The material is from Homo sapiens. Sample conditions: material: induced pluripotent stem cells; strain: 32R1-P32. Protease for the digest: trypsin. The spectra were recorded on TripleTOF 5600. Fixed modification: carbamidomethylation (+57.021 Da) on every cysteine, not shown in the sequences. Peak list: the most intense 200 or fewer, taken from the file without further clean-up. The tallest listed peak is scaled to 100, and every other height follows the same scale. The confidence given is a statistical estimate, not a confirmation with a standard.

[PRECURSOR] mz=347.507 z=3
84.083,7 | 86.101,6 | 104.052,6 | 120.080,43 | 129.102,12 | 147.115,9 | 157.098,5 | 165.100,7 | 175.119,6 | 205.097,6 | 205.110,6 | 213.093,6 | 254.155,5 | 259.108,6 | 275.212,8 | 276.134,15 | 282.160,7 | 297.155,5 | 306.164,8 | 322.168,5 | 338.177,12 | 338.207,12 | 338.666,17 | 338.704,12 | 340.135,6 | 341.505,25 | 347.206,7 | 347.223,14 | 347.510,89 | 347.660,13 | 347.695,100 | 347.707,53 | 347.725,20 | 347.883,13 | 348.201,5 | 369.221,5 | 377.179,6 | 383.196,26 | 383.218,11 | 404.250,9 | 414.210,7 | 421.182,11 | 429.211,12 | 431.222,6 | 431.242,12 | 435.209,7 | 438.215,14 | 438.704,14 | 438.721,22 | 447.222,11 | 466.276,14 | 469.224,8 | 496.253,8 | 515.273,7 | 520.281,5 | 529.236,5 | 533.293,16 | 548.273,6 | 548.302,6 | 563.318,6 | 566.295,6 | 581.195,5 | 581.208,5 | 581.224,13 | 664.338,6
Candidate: FQTMEEKK
Chance of being right: 99%
Not ruled out: none
Monoisotopic mass: 1039.5008 Da
Matched intensity: 37%
Bonds covered: 7 of 7
From protein: Large ribosomal subunit protein uL3 (RPL3, P39023)
Neutral mass: 1039.499 Da
Residues whose order the peaks leave open: none
Labelled peaks:
ion	m/z
immonium M	104.052
immonium F	120.080
y1-H2O	129.102
y1	147.115
b2-NH3	259.108
y2	275.212
b2	276.134
p-H2O³⁺	341.505
p³⁺	347.510
b3	377.179
y6²⁺	383.196
y3	404.250
y7-H2O²⁺	438.215
b7-H2O²⁺	438.704
y7²⁺	447.222
y4-H2O	515.273
y4	533.293
y5	664.338